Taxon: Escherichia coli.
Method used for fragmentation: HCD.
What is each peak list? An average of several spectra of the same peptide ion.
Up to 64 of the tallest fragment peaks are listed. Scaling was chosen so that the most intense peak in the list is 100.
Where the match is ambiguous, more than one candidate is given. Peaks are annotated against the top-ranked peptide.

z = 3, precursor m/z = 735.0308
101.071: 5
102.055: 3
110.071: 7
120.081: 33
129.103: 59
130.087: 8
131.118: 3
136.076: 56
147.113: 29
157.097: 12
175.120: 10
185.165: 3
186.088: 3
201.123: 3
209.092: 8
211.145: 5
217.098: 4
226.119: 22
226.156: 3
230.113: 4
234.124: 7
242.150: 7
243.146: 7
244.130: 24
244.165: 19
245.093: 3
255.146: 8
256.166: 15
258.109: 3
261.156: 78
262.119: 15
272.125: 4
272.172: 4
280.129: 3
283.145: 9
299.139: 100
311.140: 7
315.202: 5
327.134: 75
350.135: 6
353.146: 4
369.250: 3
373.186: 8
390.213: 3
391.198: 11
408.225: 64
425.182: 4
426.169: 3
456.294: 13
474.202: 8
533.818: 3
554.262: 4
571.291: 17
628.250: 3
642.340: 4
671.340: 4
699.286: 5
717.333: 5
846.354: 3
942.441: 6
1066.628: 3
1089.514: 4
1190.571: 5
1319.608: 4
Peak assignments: 147.113 is y1+ +K | 244.165 is y2+ +P | 315.202 is y3+ +A | 642.340 is y5+ +HW(kyn) | 942.441 is y8+ +GNE | 1089.514 is y9+ +F | 1190.571 is y10+ +T | 1319.608 is y11+ +E | 157.097 is b2+ +VG | 256.166 is b3+ +V | 369.250 is b4+ +L | 130.087 is y1-NH3+ | 226.156 is y2-H2O+ | 129.103 is a2+ | 101.071 is immonium Q | 102.055 is immonium E | 110.071 is immonium H | 120.081 is immonium F
Match: VGVLQGTTQETFGNEHW(kyn)APK (confidence 99%)
Bond coverage: 11 of 19; Protein's organism: Escherichia coli